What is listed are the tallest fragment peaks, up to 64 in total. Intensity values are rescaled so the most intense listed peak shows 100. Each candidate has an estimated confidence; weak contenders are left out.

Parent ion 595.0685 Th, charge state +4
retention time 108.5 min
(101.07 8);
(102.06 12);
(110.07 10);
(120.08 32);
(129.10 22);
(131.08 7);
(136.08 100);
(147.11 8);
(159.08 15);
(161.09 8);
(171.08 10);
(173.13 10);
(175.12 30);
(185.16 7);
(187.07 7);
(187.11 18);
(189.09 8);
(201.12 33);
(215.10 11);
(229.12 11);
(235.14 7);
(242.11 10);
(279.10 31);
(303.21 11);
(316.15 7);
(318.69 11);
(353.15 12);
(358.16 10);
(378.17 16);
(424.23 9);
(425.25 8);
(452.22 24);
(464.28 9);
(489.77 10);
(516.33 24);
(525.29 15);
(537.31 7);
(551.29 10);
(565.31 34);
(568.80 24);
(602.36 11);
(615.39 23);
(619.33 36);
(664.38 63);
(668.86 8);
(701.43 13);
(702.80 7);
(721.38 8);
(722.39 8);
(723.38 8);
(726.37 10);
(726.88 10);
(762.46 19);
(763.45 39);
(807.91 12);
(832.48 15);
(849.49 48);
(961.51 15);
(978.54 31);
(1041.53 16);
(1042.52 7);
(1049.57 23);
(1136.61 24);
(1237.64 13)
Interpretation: GTHGVIVVYDVTSAESFVNVKR, 0.99
PTMs: none
Molecular formula: C106H169N29O33
Monoisotopic mass: 2376.2438 Da
Matched intensity: 82%
Taxon: Mus musculus
Neutral mass: 2376.245 Da
Peak labels: Imm-E (102.06); Imm-H (110.07); Imm-F (120.08); a2 (131.08); Imm-Y (136.08); b2 (159.08); int(TS-CO) (161.09); int(TS-H2O) (171.08); int(VT-CO) (173.13); y1 (175.12); int(DV-CO) (187.11); int(TS) (189.09); int(VT) (201.12); int(DV) (215.10); int(YD) (279.10); y2 (303.21); int(DVT) (316.15); b4 (353.15); int(VYD) (378.17); a5 (424.23); y7 2+ (425.25); b5 (452.22); y8 2+ (489.77); y4 (516.33); y9 2+ (525.29); a6 (537.31); b6 (565.31); y10 2+ (568.80); y5 (615.39); y11 2+ (619.33); b7 (664.38); y12 2+ (668.86); y13 2+ (726.37); y6 (762.46); b8 (763.45); y14 2+ (807.91); y7 (849.49); y8-NH3 (961.51); y8 (978.54); b10 (1041.53); y9 (1049.57); y10 (1136.61); y11 (1237.64)

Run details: The sample analysed here came from Mus musculus. The protein sample was treated with trypsin for digestion.